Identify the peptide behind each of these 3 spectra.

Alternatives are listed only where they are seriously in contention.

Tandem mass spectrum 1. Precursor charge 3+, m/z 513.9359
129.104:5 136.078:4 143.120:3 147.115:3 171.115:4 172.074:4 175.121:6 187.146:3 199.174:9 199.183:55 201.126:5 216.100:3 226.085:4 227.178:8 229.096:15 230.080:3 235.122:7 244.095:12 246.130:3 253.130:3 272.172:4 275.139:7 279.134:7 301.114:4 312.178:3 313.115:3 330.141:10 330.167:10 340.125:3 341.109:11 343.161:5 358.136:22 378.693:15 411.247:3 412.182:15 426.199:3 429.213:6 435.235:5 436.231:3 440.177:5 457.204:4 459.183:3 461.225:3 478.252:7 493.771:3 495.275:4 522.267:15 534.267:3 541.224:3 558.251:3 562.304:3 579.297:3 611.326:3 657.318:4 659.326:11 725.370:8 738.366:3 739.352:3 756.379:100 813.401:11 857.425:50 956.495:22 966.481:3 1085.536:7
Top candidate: IIGGNEVTPHSRPY
Confidence: 0.99
Precursor mass error: +1.1 ppm
Intensity explained: 63%
Peak assignments: 136.08 Y immonium, 199.18 a2+, 227.18 b2+, 279.13 y2+, 301.11 internal GNE, 330.17 y5++, 343.16 internal NEV, 358.14 internal GGNE, 378.69 y6++, 429.21 y7++, 435.24 y3+, 478.25 internal PHSR, 522.27 y4+, 534.27 y9-H2O++, 657.32 y12++, 659.33 y5+, 738.37 y6-H2O+, 739.35 y6-NH3+, 756.38 y6+, 857.43 y7+, 956.50 y8+, 1085.54 y9+

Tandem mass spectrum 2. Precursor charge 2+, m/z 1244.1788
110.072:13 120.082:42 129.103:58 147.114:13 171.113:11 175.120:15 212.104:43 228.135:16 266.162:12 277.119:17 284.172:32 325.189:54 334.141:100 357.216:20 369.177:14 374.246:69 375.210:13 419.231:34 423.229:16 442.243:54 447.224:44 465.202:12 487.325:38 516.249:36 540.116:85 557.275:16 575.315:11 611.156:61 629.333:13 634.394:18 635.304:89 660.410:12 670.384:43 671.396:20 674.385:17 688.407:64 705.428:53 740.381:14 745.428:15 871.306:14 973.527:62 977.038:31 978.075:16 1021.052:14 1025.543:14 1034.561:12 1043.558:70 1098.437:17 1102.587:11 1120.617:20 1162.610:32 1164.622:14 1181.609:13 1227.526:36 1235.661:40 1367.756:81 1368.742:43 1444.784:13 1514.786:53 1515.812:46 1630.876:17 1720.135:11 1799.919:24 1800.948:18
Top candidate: [+42.0106]-EKFKLGLDFPNLPYLIDGTHK
Confidence: 0.99
Precursor mass error: +8.9 ppm
Intensity explained: 51%
Peak assignments: 110.07 H immonium, 120.08 F immonium, 129.10 y1-H2O+, 147.11 y1+, 171.11 internal LG, 212.10 internal PN, 228.14 internal NL, 266.16 y2-H2O+, 284.17 y2+, 325.19 internal PNL, 419.23 a3+, 442.24 y4+, 447.22 b3+, 557.28 y5+, 575.32 b4+, 660.41 a5+, 670.38 b5-H2O+, 688.41 b5+, 745.43 b6+, 973.53 b8+, 1021.05 y18++, 1025.54 y9-H2O+, 1043.56 y9+, 1102.59 b19++, 1120.62 b9+, 1162.61 b20-NH3++, 1235.66 precursor-NH3++, 1367.76 y12+, 1444.78 b12+, 1514.79 y13+, 1799.92 y16+, 1800.95 b15-NH3+

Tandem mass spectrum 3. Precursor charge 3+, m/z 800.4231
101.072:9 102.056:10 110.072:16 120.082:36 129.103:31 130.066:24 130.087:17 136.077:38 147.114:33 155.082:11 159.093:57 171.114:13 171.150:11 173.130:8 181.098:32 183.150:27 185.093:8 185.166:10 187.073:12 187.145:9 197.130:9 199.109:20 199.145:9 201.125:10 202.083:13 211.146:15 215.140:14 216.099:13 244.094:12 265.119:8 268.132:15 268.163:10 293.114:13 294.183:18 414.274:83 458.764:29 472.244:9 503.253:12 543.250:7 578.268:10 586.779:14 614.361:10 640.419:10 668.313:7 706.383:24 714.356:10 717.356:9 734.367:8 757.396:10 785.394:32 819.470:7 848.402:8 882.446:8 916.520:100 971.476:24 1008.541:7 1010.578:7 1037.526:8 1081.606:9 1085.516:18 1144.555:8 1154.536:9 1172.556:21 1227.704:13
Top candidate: NESRINAWNSPTLPIYEPGLK
Confidence: 0.99
Precursor mass error: +8.1 ppm
Intensity explained: 74%
Peak assignments: 102.06 E immonium, 129.10 y1-H2O+, 130.09 y1-NH3+, 136.08 Y immonium, 147.11 y1+, 155.08 internal PG, 159.09 W immonium, 171.11 internal GL, 181.10 internal PT-H2O, 183.15 internal LP-CO, 185.09 internal SP, 187.15 internal TL-CO, 197.13 internal TL-H2O, 199.11 internal PT, 202.08 internal NS, 211.15 internal LP, 215.14 internal TL, 216.10 a2+, 244.09 b2+, 265.12 internal YE-CO, 293.11 internal YE, 414.27 y4+, 458.76 y8++, 503.25 internal PIYE, 578.27 b10-NH3++, 586.78 b10++, 614.36 y11++, 706.38 y6+, 714.36 b6+, 757.40 a7+, 785.39 b7+, 819.47 y7+, 916.52 y8+, 971.48 b8+, 1085.52 b9+, 1144.56 a10+, 1154.54 b10-H2O+, 1172.56 b10+, 1227.70 y11+

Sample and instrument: Sample species: Homo sapiens. For these spectra the fragmentation method was HCD.